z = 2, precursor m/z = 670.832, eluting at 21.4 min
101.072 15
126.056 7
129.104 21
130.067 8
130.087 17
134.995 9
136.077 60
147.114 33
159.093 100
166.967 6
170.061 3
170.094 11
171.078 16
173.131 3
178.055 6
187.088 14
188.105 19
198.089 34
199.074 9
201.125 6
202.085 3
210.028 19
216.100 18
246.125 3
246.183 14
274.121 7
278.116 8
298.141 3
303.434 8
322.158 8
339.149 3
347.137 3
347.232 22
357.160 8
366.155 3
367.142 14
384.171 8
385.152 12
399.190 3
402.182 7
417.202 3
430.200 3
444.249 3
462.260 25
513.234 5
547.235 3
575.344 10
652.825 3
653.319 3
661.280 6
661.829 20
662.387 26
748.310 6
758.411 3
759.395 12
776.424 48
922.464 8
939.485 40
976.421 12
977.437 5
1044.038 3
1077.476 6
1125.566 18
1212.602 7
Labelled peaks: y1 (147.114), y2 (246.183), y3 (347.232), y4 (462.260), y5 (575.344), y7 (776.424), y8 (939.485), y9 (1125.566), y10 (1212.602), b2 (216.100), b3 (402.182), y1-H2O (129.104), y1-NH3 (130.087), y4-H2O (444.249), y7-H2O (758.411), y7-NH3 (759.395), y8-NH3 (922.464), b2-H2O (198.089), b2-NH3 (199.074), b3-H2O (384.171), b3-NH3 (385.152), b4-H2O (547.235), b5-H2O (661.280), b6-H2O (748.310), b8-H2O (976.421), b9-H2O (1077.476), a1 (101.072), a2 (188.105), parent-H2O++ (661.829), SI-CO internal (173.131), SI internal (201.125), NS internal (202.085), SW-CO internal (246.125), SW internal (274.121), YN internal (278.116), SIDT internal (417.202), NSID internal (430.200), imm(Y) (136.077), imm(W) (159.093)
Leading candidate: QSWYNSIDTVK
Est. probability: 99%
Not ruled out: none
Modifications: none
Molecular formula: C60H89N15O20
Calculated mass: 1339.6408 Da
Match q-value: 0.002
Measured neutral mass: 1339.649 Da
Specificity: one end was not made by the enzyme

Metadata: Peptides were generated by digestion with trypsin. Instrument: Q Exactive HF, HCD.